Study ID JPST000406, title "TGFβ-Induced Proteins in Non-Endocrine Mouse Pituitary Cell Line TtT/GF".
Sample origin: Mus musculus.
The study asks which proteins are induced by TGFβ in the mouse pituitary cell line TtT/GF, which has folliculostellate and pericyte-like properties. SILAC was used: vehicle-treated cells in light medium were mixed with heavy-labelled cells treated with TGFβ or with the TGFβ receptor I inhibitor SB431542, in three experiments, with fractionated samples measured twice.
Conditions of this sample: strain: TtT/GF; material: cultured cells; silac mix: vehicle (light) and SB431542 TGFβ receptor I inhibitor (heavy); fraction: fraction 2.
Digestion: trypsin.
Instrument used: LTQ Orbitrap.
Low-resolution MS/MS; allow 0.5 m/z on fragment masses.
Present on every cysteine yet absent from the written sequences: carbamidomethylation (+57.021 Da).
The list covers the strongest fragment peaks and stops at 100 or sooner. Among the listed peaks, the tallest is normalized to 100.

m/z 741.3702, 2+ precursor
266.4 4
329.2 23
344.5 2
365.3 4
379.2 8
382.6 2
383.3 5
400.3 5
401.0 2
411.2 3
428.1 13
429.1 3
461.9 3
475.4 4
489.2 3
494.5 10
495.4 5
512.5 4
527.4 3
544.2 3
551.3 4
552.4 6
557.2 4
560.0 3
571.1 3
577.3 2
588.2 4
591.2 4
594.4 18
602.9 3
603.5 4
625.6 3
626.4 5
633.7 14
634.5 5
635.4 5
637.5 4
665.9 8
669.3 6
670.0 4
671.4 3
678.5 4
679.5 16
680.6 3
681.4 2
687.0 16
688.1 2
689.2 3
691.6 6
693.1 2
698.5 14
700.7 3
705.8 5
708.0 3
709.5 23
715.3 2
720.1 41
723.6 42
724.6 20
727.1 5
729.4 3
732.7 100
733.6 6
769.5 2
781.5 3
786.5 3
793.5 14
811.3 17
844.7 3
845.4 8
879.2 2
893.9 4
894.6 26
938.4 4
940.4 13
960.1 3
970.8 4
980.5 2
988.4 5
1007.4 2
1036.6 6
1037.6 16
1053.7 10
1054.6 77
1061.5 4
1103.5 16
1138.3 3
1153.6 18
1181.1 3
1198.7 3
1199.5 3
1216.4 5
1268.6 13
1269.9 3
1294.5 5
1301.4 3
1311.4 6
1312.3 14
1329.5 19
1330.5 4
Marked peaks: 266.4 = y2, 329.2 = b3, 400.3 = a4, 411.2 = b4-NH3, 428.1 = b4, 429.1 = b4 M+1, 494.5 = y4, 588.2 = b5, 671.4 = b6-H2O, 679.5 = y6, 680.6 = y6 M+1, 689.2 = b6, 732.7 = p-H2O^2, 793.5 = y7, 894.6 = y8, 988.4 = b9, 1036.6 = y9-H2O, 1037.6 = y9-NH3, 1054.6 = y9, 1103.5 = b10, 1153.6 = y10, 1268.6 = y11, 1329.5 = b12, 1330.5 = b12 M+1
Call: VNDVCTNGQDLIK[Label:13C(6)]
Estimated confidence: very high
Theoretical neutral mass: 1480.7287 Da; Precursor error: -1.9 ppm; Bonds covered: 10 of 12; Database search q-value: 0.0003; Protein match: Spectrin alpha chain, non-erythrocytic 1 (Sptan1, P16546); Position in protein: 1926-1938; Species: Mus musculus; Order not shown by the fragments: V1-N2, G8-Q9